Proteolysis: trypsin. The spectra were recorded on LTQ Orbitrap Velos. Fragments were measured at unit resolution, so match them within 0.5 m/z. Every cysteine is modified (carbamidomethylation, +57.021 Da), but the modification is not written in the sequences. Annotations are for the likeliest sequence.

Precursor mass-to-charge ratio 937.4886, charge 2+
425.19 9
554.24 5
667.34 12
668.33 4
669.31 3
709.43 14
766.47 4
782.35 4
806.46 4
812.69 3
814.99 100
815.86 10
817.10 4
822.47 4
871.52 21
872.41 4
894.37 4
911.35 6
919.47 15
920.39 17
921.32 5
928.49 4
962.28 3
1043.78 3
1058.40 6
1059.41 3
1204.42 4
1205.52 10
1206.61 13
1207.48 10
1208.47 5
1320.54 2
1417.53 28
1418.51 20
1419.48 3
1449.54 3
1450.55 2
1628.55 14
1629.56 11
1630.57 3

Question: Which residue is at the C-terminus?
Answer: R (arginine).

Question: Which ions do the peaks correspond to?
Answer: 814.99 [y13^2], 1417.53 [y11], 871.52 [y14^2], 1418.51 [y11 13C], 1628.55 [y13], 709.43 [y11^2], 667.34 [y5], 1629.56 [y13 13C], 1205.52 [y9], 425.19 [y3], 911.35 [y7], 1058.40 [y8], 928.49 [p-H2O^2], 782.35 [y6], 894.37 [y7-NH3], 766.47 [y12^2], 668.33 [y5 13C], 1449.54 [b12], 669.31 [b6], 1059.41 [y8 13C], 1450.55 [b12 13C]

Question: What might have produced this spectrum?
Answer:
1) K[Label:2H(4)]IPNPDFFEDLEPFR[Label:13C(6)] (99%)

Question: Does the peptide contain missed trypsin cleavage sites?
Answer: None.

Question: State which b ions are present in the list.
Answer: b6 and b12.

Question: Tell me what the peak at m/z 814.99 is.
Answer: The ion y13^2 accounts for m/z 814.99: the last 13 residues (PNPDFFEDLEPFR), charge 2+.

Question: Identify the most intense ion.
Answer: The ion y13^2 gives the peak at m/z 814.99; it corresponds to the last 13 residues (PNPDFFEDLEPFR), charge 2+.